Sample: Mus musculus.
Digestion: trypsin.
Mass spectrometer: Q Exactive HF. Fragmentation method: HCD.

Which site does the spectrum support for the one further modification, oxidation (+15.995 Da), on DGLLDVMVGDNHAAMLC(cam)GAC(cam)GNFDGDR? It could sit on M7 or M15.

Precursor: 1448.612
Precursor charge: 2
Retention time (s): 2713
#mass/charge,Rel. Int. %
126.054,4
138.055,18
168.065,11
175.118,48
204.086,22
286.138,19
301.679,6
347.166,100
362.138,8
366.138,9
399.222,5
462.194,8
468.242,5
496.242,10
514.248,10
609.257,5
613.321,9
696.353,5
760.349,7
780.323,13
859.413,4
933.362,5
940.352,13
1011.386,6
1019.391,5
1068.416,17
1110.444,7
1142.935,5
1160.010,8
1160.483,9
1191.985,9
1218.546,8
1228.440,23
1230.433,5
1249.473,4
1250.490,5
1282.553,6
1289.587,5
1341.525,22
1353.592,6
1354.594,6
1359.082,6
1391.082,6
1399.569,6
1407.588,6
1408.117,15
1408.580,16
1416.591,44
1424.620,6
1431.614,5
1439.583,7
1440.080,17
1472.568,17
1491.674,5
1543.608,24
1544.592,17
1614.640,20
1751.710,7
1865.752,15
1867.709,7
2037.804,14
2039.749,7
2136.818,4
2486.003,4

The modification is located at M7, i.e. DGLLDVM(ox)VGDNHAAMLC(cam)GAC(cam)GNFDGDR. The evidence from y13+ at 1472.568, y14+ at 1543.608 and y15+ at 1614.640 fits M7 and not M15.

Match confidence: 99%
Peak assignments:
347.166 → y3+
175.118 → y1+
1543.608 → y14+
1228.440 → y11+
1341.525 → y12+
1614.640 → y15+
286.138 → b3+
1472.568 → y13+
1440.080 → precursor-NH3++
1068.416 → y10+
1865.752 → y17+
2037.804 → y19+
780.323 → y7+
940.352 → y8+
514.248 → b5+
496.242 → b5-H2O+
613.321 → b6+
1191.985 → y22++
462.194 → y4+
362.138 → DVM(ox) internal
1439.583 → precursor-H2O++
1751.710 → y16+
760.349 → b7+
1359.082 → y26-CH4SO++
1011.386 → y9+
1391.082 → y26++
1282.553 → b12+
1354.594 → b13+ isotope
1424.620 → b14+
1353.592 → b13+
1019.391 → y19++
399.222 → b4+
609.257 → y5+
696.353 → b7-CH4SO+
1491.674 → b15-CH4SO+
933.362 → y17++
859.413 → b8+